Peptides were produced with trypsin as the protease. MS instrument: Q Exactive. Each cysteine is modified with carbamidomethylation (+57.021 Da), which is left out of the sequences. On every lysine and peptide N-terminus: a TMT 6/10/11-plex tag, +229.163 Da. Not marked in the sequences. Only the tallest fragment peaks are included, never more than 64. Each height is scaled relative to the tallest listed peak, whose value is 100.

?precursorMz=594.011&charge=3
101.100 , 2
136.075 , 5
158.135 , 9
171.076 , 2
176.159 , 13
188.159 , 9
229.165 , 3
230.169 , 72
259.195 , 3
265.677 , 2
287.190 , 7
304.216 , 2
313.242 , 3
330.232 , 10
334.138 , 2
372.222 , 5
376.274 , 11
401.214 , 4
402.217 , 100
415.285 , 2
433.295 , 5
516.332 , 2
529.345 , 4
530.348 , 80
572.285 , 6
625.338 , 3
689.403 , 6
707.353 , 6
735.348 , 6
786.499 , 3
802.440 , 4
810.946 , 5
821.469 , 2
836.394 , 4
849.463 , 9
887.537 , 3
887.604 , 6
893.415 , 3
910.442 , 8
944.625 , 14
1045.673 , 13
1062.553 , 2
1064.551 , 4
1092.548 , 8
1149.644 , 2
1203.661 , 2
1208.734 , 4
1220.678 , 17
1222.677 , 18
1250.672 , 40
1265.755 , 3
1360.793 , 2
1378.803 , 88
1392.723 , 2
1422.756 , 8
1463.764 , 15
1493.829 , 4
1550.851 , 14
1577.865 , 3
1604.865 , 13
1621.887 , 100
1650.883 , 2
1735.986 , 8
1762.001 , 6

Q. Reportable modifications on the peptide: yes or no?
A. Yes. What should be reported: oxidation on P3.

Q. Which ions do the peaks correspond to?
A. 376.27 is y1, 433.30 is y2, 530.35 is y3, 265.68 is y3++, 887.60 is y4, 944.63 is y5, 1045.67 is y6, 1208.73 is y7, 1265.76 is y8, 1378.80 is y9, 1493.83 is y10, 287.19 is b1, 402.22 is b2, 572.29 is b4, 735.35 is b5, 836.39 is b6, 893.42 is b7, 1250.67 is b8, 415.29 is y2-H2O, 1360.79 is y9-H2O, 259.20 is a1, 707.35 is a5, 1222.68 is a8, 171.08 is int(P(+15.99)G), 334.14 is int(P(+15.99)GY), 516.33 is int(TGK), 849.46 is int(P(+15.99)GYTGK), 136.08 is Y immonium, 230.17 is intact tag

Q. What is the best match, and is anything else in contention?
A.
* GDP(+15.99)GYTGKPGK - 90%